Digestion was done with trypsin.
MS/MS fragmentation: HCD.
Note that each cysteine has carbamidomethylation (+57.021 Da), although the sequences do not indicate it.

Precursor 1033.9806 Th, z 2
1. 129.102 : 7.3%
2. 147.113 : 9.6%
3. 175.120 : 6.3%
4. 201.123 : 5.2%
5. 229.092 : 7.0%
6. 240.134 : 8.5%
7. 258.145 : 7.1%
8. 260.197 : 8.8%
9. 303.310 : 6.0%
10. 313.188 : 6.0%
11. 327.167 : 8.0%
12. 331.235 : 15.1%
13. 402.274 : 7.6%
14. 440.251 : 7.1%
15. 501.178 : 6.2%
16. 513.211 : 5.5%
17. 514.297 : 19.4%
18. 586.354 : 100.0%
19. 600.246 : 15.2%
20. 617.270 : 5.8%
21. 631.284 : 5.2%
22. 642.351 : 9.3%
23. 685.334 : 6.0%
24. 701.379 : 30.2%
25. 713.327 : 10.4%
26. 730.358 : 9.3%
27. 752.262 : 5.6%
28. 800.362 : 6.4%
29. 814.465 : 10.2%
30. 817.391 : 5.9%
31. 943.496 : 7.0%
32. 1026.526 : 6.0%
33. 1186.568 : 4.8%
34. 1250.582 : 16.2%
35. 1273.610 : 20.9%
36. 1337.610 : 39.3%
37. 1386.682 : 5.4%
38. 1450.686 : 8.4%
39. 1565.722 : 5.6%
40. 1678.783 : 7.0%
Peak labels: 147.113 = y1 | 260.197 = y2 | 331.235 = y3 | 402.274 = y4 | 586.354 = y6 | 701.379 = y7 | 814.465 = y8 | 943.496 = y9 | 1250.582 = y11 | 1337.610 = y12 | 1450.686 = y13 | 1678.783 = y15 | 201.123 = b2 | 258.145 = b3 | 617.270 = b6 | 730.358 = b7 | 817.391 = b8 | 129.102 = y1-18 | 1273.610 = y12-64 | 240.134 = b3-18 | 600.246 = b6-17 | 713.327 = b7-17 | 800.362 = b8-17 | 229.092 = int(NN) | 327.167 = int(PSAA) | 440.251 = int(PSAAL)
Match: VTGMNNLSCM[Oxidation]EIDPSAALK
Reliability: 99%
Monoisotopic mass: 2065.9482 Da; Error: -0.8 ppm; Cleavages seen: 14 of 18; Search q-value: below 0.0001